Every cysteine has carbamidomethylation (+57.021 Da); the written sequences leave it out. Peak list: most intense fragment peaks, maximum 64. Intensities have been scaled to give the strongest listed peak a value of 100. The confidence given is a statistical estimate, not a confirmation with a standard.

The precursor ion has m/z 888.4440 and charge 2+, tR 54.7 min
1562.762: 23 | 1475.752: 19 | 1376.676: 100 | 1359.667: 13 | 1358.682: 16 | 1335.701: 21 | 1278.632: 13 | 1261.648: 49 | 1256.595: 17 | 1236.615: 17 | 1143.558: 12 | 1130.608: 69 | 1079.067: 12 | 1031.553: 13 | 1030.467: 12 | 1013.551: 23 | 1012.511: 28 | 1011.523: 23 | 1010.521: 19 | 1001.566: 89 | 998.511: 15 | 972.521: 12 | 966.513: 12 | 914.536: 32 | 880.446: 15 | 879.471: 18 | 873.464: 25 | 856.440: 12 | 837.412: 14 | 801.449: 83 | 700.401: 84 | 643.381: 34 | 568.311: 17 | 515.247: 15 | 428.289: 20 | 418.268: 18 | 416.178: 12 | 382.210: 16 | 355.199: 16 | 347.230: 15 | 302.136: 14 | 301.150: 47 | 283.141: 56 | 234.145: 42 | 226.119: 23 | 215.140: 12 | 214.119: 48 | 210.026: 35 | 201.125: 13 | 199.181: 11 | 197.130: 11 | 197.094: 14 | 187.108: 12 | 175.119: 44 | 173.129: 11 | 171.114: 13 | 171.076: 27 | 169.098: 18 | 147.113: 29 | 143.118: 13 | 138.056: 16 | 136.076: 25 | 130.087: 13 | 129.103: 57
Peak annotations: 147.113 = y1 | 234.145 = y2 | 347.230 = y3 | 418.268 = y4 | 643.381 = y6 | 700.401 = y7 | 801.449 = y8 | 914.536 = y9 | 1001.566 = y10 | 1130.608 = y11 | 1261.648 = y12 | 1376.676 = y13 | 1475.752 = y14 | 214.119 = b2 | 301.150 = b3 | 515.247 = b5 | 129.103 = y1-H2O | 130.087 = y1-NH3 | 197.094 = b2-NH3 | 283.141 = b3-H2O | 382.210 = b4-H2O | 169.098 = int(SV-H2O) | 173.129 = int(SL-CO) | 187.108 = int(SV) | 197.130 = int(LT-H2O) | 201.125 = int(SL) | 215.140 = int(LT) | 226.119 = int(PQ) | 302.136 = int(SVD) | 416.178 = int(NSVD)
Sequence: VNSVDMESLTGPQAISK
Conf.: high
Chemical formula: C74H126N20O28S
Mass error: -2.1 ppm
Share of listed intensity explained: 63%
Cleavages seen: 14 of 16
Species: Homo sapiens
Measured neutral mass: 1774.873 Da

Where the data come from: The sample derives from Homo sapiens. Conditions of this sample: material: lung tissue; clinical group: lung adenocarcinoma tumor; method: nanoLC-MS/MS, Q Exactive Plus, data-dependent, label-free. MS2 fragmentation method: HCD.